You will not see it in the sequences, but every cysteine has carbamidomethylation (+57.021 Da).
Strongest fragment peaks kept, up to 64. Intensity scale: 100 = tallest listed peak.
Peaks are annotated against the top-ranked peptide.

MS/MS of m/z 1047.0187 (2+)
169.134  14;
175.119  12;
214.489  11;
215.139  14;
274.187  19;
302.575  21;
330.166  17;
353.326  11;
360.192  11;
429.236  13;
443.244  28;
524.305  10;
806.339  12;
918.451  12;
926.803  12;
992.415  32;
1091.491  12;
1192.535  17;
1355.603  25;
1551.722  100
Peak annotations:
175.119 y1
215.139 b2
274.187 y2
330.166 TLD internal
360.192 PVY internal
429.236 TLDV internal
443.244 b4
524.305 b5-H2O
806.339 y7
992.415 y8
1091.491 y9
1192.535 y10
1355.603 y11
1551.722 y13
Putative peptide: LTLDVPVYTVWGACEDVR
Conf.: high
Also possible: nothing close
Molecular formula: C94H145N23O29S | Precursor error: -3.4 ppm | Bonds covered: 10 of 17 | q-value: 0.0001 | From protein: Uncharacterized protein (ASPBRDRAFT_256920, A0A1L9V2R8) | Protein positions: 144-161 | Organism: Aspergillus brasiliensis | Observed mass: 2092.023 Da

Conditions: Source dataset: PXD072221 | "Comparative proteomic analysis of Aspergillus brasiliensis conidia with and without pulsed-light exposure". Species sampled: Aspergillus brasiliensis CBS 101740. Digest: trypsin. The spectra were recorded on Q Exactive HF.